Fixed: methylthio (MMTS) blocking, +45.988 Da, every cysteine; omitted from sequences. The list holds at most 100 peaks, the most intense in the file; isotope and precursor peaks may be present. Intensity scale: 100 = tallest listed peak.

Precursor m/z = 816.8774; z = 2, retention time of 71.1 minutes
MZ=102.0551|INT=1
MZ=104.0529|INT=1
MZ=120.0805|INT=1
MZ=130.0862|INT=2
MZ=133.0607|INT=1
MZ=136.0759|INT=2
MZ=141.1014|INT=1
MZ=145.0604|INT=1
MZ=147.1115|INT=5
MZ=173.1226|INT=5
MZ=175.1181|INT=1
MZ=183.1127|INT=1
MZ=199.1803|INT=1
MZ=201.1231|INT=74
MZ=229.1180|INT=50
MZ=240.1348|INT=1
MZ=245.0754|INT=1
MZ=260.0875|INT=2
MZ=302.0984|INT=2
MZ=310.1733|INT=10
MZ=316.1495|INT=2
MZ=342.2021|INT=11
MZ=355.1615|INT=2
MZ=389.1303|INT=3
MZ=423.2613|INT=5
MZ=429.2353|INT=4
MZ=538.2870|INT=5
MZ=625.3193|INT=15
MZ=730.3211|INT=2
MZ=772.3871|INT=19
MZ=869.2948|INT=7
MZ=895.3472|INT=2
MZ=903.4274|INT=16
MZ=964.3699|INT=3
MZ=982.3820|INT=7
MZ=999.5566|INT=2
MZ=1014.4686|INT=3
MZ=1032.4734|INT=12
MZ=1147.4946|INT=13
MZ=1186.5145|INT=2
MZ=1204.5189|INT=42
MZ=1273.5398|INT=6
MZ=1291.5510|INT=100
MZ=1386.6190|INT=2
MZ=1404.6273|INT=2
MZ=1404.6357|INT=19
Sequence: DIISGDEMFSDIYK
Match confidence: confident, 99%
Could also be: none
Modified residues: none | Molecular formula: C72H109N15O26S | Calculated mass: 1631.7389 Da | Precursor mass error: +0.8 ppm | Backbone bonds with an ion: 12 of 13 | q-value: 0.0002 | Stretches of unproven order: D1-I2
Ions assigned:
102.06  E immonium
104.05  M immonium
120.08  F immonium
130.09  y1-NH3
136.08  Y immonium
145.06  int. SG
147.11  y1
201.12  a2
229.12  b2
245.08  int. DE
260.09  int. SGD
302.10  int. GDE
310.17  y2
316.15  int. SDI
342.20  b3
389.13  int. SGDE
423.26  y3
429.24  b4
538.29  y4
625.32  y5
730.32  b7
772.39  y6
903.43  y7
1014.47  y8-H2O
1032.47  y8
1147.49  y9
1186.51  y10-H2O
1204.52  y10
1273.54  y11-H2O
1291.55  y11
1386.62  y12-H2O
1404.64  y12

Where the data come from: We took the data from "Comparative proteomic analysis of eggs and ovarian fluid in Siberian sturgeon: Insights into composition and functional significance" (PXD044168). The material is from Acipenser baerii. enzyme=trypsin. Acquisition instrument: Orbitrap Exploris 480.